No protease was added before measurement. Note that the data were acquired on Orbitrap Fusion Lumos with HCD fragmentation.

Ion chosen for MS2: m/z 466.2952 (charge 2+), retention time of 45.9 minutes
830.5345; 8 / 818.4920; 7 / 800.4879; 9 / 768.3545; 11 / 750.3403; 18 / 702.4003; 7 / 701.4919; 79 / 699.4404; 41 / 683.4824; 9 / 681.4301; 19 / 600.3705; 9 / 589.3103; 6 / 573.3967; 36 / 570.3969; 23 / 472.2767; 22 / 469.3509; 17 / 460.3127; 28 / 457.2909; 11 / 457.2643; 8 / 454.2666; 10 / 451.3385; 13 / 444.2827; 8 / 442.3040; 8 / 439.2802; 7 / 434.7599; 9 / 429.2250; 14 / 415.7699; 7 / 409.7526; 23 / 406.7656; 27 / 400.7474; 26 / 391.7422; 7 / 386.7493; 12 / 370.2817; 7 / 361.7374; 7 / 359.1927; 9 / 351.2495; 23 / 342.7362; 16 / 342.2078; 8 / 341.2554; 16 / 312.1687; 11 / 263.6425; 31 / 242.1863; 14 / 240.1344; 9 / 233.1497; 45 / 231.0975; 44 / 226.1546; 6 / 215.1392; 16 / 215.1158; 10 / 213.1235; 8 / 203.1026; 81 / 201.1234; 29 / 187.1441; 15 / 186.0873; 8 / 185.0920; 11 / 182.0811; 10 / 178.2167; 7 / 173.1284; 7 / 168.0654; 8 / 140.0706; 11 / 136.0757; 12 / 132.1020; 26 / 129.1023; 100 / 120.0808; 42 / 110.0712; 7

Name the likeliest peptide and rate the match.
TEKIKVTL (prob. 99%)

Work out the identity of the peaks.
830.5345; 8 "y7" / 818.4920; 7 "n/a" / 800.4879; 9 "b7" / 768.3545; 11 "n/a" / 750.3403; 18 "n/a" / 702.4003; 7 "n/a" / 701.4919; 79 "y6" / 699.4404; 41 "b6" / 683.4824; 9 "y6-H2O" / 681.4301; 19 "b6-H2O" / 600.3705; 9 "b5" / 589.3103; 6 "n/a" / 573.3967; 36 "y5" / 570.3969; 23 "n/a" / 472.2767; 22 "b4" / 469.3509; 17 "internal KIKV" / 460.3127; 28 "y4" / 457.2909; 11 "precursor-H2O++" / 457.2643; 8 "n/a" / 454.2666; 10 "b4-H2O" / 451.3385; 13 "n/a" / 444.2827; 8 "a4" / 442.3040; 8 "y4-H2O" / 439.2802; 7 "n/a" / 434.7599; 9 "n/a" / 429.2250; 14 "n/a" / 415.7699; 7 "y7++" / 409.7526; 23 "n/a" / 406.7656; 27 "y7-H2O++" / 400.7474; 26 "b7++" / 391.7422; 7 "b7-H2O++" / 386.7493; 12 "n/a" / 370.2817; 7 "internal KIK" / 361.7374; 7 "n/a" / 359.1927; 9 "b3" / 351.2495; 23 "y6++" / 342.7362; 16 "y6-NH3++" / 342.2078; 8 "n/a" / 341.2554; 16 "internal IKV" / 312.1687; 11 "n/a" / 263.6425; 31 "n/a" / 242.1863; 14 "internal KI" / 240.1344; 9 "n/a" / 233.1497; 45 "y2" / 231.0975; 44 "b2" / 226.1546; 6 "n/a" / 215.1392; 16 "y2-H2O" / 215.1158; 10 "n/a" / 213.1235; 8 "n/a" / 203.1026; 81 "a2" / 201.1234; 29 "internal VT" / 187.1441; 15 "n/a" / 186.0873; 8 "n/a" / 185.0920; 11 "n/a" / 182.0811; 10 "n/a" / 178.2167; 7 "n/a" / 173.1284; 7 "internal VT-CO" / 168.0654; 8 "n/a" / 140.0706; 11 "n/a" / 136.0757; 12 "n/a" / 132.1020; 26 "y1" / 129.1023; 100 "n/a" / 120.0808; 42 "n/a" / 110.0712; 7 "n/a"